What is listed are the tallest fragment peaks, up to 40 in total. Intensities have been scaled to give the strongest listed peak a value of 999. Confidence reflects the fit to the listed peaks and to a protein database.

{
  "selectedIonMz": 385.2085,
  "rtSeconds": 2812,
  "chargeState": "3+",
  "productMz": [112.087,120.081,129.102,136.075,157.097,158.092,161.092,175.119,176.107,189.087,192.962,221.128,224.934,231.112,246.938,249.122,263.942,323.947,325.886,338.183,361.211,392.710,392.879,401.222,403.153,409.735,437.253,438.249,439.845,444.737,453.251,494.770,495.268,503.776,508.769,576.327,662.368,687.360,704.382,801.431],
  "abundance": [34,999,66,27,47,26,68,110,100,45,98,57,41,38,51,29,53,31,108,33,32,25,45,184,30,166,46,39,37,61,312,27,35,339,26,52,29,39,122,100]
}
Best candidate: FTSPQRVYR - 99%
Modifications: none
Chemical formula: C52H80N16O14
Backbone bonds with an ion: 7 of 8
Protein match: Protein unc-50 homolog (UNC50, Q53HI1)
Measured neutral mass: 1152.604 Da
Ions assigned:
- 112.087: imm R-NH3
- 120.081: imm F
- 136.075: imm Y
- 158.092: y1-NH3
- 161.092: internal-TS-CO
- 175.119: y1
- 189.087: internal-TS
- 221.128: a2
- 231.112: b2-H2O
- 249.122: b2
- 338.183: y2
- 361.211: y5²⁺
- 401.222: y6-NH3²⁺
- 409.735: y6²⁺
- 437.253: y3
- 444.737: y7-NH3²⁺
- 453.251: y7²⁺
- 494.770: y8-H2O²⁺
- 495.268: y8-NH3²⁺
- 503.776: y8²⁺
- 576.327: y4-NH3
- 704.382: y5-NH3
- 801.431: y6-NH3

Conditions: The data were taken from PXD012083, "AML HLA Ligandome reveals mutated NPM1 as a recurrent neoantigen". The sample analysed here came from Homo sapiens. No protease step here; the peptides were measured undigested. Method used for fragmentation: HCD.